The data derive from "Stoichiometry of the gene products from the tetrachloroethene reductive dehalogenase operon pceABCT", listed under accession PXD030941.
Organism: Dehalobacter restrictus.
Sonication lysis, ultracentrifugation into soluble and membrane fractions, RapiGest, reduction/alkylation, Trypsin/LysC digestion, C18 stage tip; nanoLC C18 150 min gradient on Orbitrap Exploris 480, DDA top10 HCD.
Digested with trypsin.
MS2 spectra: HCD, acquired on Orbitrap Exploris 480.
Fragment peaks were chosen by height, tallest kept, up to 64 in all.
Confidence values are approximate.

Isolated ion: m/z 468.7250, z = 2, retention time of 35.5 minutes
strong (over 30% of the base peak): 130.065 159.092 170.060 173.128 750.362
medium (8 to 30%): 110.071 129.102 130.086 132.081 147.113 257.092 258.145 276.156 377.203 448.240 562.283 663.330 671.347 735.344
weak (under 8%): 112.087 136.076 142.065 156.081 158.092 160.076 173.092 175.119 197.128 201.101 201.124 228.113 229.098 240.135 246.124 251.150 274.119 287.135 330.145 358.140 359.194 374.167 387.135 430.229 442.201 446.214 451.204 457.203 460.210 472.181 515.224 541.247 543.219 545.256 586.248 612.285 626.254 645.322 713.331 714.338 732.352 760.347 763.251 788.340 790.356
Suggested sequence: WSTNATEK [0.99]
Chemical formula: C40H61N11O15
Bonds covered: 7 of 7
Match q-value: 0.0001
Taxon: Dehalobacter restrictus
Precursor neutral mass: 935.435 Da
Stretches of unproven order: none
Assignments:
129.102 → y1-H2O+
130.086 → y1-NH3+
147.113 → y1+
159.092 → Imm-W
173.092 → int. AT
246.124 → a2+
258.145 → y2-H2O+
274.119 → b2+
276.156 → y2+
287.135 → int. TNA
359.194 → y3-H2O+
374.167 → int. STNA
377.203 → y3+
430.229 → y4-H2O+
448.240 → y4+
460.210 → prec-NH3++
472.181 → b4-NH3+
543.219 → b5-NH3+
545.256 → y5-NH3+
562.283 → y5+
645.322 → y6-H2O+
663.330 → y6+
732.352 → y7-H2O+
750.362 → y7+